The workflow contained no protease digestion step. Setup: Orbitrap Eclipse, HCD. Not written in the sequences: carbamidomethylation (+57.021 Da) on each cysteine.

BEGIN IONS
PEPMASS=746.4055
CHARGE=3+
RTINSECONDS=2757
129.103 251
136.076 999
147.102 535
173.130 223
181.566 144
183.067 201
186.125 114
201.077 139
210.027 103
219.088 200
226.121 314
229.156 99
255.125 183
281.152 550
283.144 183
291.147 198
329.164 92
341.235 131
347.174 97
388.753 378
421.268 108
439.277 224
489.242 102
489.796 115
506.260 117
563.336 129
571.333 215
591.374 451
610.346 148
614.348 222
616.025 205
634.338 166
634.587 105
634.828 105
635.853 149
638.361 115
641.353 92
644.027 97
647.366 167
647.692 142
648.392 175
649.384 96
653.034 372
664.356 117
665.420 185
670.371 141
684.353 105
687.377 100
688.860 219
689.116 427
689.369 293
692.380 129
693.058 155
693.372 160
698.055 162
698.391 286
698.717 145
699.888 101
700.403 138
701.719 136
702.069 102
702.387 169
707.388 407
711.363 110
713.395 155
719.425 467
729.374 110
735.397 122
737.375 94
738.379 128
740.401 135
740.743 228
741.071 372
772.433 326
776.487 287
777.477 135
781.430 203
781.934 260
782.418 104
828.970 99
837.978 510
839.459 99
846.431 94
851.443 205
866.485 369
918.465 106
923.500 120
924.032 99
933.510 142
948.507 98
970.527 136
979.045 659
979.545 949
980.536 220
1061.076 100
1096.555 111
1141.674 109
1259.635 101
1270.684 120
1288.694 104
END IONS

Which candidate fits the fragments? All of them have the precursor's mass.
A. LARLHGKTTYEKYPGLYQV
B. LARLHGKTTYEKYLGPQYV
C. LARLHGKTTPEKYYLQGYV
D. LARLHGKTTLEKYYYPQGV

Pick B, LARLHGKTTYEKYLGPQYV.

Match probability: 99%
Fragment ions: 281.152 y2; 506.260 y4; 1096.555 y9; 1259.635 y10; 341.235 b3; 591.374 b5; 648.392 b6; 776.487 b7; 388.753 b7^2+; 439.277 b8^2+; 489.796 b9^2+; 571.333 b10^2+; 1270.684 b11; 635.853 b11^2+; 699.888 b12^2+; 781.430 b13^2+; 837.978 b14^2+; 866.485 b15^2+; 979.045 b17^2+; 489.242 y4-NH3; 772.433 b13-H2O^2+; 828.970 b14-H2O^2+; 970.527 b17-NH3^2+; 740.401 prec-H2O^3+; 740.743 prec-NH3^3+; 136.076 immonium Y; 741.071 prec-NH3^3+ isotope; 781.934 b13^2+ isotope; 979.545 b17^2+ isotope